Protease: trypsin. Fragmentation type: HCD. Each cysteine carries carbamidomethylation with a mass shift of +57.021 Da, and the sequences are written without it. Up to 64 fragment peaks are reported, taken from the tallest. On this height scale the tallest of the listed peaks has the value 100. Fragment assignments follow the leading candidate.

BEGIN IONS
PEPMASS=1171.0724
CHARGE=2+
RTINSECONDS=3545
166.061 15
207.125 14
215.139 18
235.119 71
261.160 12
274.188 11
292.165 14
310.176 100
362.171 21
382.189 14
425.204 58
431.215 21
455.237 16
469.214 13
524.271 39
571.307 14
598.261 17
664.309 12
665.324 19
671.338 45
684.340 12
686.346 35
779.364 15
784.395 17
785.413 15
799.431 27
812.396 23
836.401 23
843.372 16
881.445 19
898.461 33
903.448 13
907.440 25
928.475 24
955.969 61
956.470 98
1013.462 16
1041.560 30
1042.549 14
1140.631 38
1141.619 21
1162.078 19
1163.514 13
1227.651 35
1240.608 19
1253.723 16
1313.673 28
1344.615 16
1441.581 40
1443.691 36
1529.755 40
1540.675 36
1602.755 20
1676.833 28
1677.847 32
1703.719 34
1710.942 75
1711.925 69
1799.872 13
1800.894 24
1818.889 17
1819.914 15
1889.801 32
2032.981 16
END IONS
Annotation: {"y(2) +YK": 310.176, "y(3) +D": 425.204, "y(4) +V": 524.271, "y(5) +F": 671.338, "y(7) +NL": 898.461, "y(12)": 1313.673, "y(14) +SE": 1529.755, "y(15) +F": 1676.833, "y(16)^2 +H": 907.440, "y(17)^2 +P": 955.969, "b(2) +LT": 215.139, "b(4) +TD": 431.215, "b(6) +PH": 665.324, "b(7) +F": 812.396, "b(13)": 1344.615, "b(14) +V": 1443.691, "b(15)^2 +N": 779.364, "y(2)-18": 292.165, "y(7)-17": 881.445, "b(15)-17": 1540.675, "b(17)-18": 1799.872, "a(7)": 784.395, "precursor-18^2": 1162.078, "int FVD": 362.171, "int PHF": 382.189, "int PHFSE": 598.261, "y(17)^2 M+1": 956.470, "y(15) M+1": 1677.847}
Plausible peptides: {"LTTDPHFSESGTAVNLFVDYK": "very strong"}
Theoretical neutral mass: 2340.1274 Da | Explained intensity: 50% | Bonds covered: 13 of 20 | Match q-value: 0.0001 | Neutral mass: 2340.130 Da | Order not shown by the fragments: L1-T2, T3-D4, S8-E9, S10-A13, Y20-K21